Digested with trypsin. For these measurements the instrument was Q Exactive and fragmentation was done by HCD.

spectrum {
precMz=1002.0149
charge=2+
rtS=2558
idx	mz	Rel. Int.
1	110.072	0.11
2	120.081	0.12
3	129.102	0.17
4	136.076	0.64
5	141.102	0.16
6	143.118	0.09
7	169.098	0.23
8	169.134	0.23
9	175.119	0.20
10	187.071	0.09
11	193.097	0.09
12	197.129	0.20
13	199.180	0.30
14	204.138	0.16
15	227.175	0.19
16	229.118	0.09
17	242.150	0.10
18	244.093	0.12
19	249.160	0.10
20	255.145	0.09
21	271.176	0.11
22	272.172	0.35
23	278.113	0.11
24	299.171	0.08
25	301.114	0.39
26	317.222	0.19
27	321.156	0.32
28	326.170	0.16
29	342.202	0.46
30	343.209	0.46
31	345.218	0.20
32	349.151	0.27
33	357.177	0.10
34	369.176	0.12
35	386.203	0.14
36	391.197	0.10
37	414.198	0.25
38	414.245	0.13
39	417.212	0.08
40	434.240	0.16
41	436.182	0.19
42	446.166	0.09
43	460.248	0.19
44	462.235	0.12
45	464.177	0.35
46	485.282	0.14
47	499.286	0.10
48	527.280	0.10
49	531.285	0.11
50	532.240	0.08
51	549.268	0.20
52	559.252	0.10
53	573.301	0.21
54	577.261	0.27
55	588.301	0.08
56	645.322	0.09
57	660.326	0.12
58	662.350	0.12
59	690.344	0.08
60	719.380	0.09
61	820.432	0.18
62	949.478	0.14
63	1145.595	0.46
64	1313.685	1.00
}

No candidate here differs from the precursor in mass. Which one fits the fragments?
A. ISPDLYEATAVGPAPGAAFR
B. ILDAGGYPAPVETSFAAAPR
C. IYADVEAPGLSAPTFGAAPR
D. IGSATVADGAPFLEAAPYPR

Choice B, ILDAGGYPAPVETSFAAAPR. The matched b and y ions number 1 for A, 15 for B, 5 for C and 2 for D.

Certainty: high, 99%
Matched peaks: Imm-F at 120.08, Imm-Y at 136.08, int PA-CO at 141.10, int PA at 169.10, int PV-CO at 169.13, y1 at 175.12, int DA at 187.07, int PV at 197.13, a2 at 199.18, b2 at 227.18, int LD at 229.12, int DAG at 244.09, y2-NH3 at 255.15, y2 at 272.17, int GGY at 278.11, int DAGG at 301.11, int PVE at 326.17, b3 at 342.20, y3 at 343.21, int AGGY at 349.15, int LDAG at 357.18, y4 at 414.25, y5 at 485.28, a6 at 499.29, b6 at 527.28, y11++ at 573.30, a7 at 662.35, b7 at 690.34, y7 at 719.38, y8 at 820.43, y9 at 949.48, y11 at 1145.60, y13 at 1313.69